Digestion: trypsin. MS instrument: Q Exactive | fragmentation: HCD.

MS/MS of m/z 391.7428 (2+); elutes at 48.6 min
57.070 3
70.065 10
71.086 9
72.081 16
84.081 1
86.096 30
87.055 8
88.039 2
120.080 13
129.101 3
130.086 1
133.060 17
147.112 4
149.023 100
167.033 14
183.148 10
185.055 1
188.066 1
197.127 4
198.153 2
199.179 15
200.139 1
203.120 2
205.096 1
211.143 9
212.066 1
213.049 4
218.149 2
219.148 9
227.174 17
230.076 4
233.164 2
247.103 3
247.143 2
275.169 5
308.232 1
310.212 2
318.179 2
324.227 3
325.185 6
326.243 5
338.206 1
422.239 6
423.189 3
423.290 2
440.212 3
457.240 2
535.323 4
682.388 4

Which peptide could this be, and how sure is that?
IIVPLNN [0.98]

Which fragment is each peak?
immonium L/I 86.096
y(1) 133.060
b(2) 227.174
immonium V 72.081
a(2) 199.179
immonium P 70.065
immonium N 87.055
int(PLN) 325.185
b(3) 326.243
y(2)-NH3 230.076
y(2) 247.103
y(4)-NH3 440.212
b(4) 423.290
y(4) 457.240
int(IVP) 310.212
b(3)-H2O 308.232

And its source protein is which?
Immunoglobulin J chain (JCHAIN, P01591), residues 62 to 68.

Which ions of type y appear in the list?
y1, y2 and y4.

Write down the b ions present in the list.
b2, b3 and b4.